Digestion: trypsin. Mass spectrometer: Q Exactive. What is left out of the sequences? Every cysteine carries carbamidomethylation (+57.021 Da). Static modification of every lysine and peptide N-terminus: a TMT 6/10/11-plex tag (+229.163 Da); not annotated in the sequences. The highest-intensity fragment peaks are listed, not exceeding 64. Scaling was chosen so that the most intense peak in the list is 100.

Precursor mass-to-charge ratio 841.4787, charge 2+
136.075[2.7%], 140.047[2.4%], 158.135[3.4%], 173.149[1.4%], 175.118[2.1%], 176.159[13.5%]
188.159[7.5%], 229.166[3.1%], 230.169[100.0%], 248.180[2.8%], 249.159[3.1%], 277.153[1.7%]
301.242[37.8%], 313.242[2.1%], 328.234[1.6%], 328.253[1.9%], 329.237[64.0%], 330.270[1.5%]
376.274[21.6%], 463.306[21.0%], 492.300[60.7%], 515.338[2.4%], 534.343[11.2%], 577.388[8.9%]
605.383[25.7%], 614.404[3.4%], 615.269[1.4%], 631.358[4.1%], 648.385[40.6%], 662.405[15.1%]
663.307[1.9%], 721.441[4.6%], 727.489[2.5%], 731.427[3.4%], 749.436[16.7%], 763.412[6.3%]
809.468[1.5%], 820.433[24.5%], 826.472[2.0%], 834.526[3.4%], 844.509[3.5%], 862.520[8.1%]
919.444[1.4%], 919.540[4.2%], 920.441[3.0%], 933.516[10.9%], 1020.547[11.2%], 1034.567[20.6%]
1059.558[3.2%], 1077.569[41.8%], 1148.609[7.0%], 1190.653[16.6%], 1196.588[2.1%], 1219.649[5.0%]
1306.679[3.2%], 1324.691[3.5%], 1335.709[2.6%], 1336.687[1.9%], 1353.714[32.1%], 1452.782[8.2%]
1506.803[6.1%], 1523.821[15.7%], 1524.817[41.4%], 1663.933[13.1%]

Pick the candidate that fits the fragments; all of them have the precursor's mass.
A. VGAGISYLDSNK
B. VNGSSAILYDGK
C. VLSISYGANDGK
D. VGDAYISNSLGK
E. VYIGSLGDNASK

Candidate E: VYIGSLGDNASK. b and y ions matched: 4 for A, 4 for B, 4 for C, 4 for D and 22 for E.

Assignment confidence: 99%
Ion assignments: 136.075 = immonium Y, 230.169 = intact tag, 249.159 = internal-YI-CO, 277.153 = internal-YI, 301.242 = a1, 329.237 = b1, 376.274 = y1, 463.306 = y2, 492.300 = b2, 534.343 = y3, 577.388 = a3, 605.383 = b3, 631.358 = y4-NH3, 648.385 = y4, 662.405 = b4, 721.441 = a5, 731.427 = b5-H2O, 749.436 = b5, 763.412 = y5, 820.433 = y6, 834.526 = a6, 844.509 = b6-H2O, 862.520 = b6, 919.540 = b7, 933.516 = y7, 1020.547 = y8, 1034.567 = b8, 1059.558 = y9-H2O, 1077.569 = y9, 1148.609 = b9, 1190.653 = y10, 1219.649 = b10, 1306.679 = b11, 1335.709 = y11-H2O, 1336.687 = y11-NH3, 1353.714 = y11